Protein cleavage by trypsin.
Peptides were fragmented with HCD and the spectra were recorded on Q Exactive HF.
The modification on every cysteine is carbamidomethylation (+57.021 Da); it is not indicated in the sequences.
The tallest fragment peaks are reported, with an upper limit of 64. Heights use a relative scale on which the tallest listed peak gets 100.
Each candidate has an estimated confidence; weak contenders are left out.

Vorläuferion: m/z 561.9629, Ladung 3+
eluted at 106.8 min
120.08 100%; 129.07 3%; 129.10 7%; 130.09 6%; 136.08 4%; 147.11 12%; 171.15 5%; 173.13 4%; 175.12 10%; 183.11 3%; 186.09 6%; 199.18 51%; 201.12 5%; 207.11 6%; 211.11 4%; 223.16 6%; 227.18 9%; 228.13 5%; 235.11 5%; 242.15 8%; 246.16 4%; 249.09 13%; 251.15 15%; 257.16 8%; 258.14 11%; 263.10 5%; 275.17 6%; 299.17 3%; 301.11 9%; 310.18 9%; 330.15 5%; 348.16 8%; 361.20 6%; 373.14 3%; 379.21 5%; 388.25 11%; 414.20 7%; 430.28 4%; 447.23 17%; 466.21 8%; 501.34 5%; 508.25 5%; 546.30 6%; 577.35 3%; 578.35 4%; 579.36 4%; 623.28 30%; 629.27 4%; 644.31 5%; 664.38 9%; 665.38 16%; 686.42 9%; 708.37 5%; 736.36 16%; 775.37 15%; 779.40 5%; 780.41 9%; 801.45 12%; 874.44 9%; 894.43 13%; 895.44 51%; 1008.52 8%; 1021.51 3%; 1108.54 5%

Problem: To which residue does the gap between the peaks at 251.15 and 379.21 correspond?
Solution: The separation is 128.06, consistent with glutamine (Q) at residue mass 128.06.

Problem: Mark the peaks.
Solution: 147.11 y1, 275.17 y2, 388.25 y3, 501.34 y4, 686.42 y6, 801.45 y7, 251.15 b2, 379.21 b3, 508.25 b4, 623.28 b5, 736.36 b6, 129.10 y1-H2O, 130.09 y1-NH3, 257.16 y2-H2O, 258.14 y2-NH3, 708.37 y12-H2O++, 361.20 b3-H2O, 223.16 a2, 299.17 GQI internal, 373.14 QED internal, 414.20 DGQI internal, 120.08 Imm-F

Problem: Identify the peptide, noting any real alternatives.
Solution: HLQEDLFDGQIIQK 0.99
Looks chimeric with: M[Oxidation]TVVQSFVNDVHYK/3 at m/z 561.61, with 249.09 b2, 310.18 y2, 348.16 b3, 447.23 y3, 546.30 y4, 775.37 y6, 874.44 y7, 1021.51 y8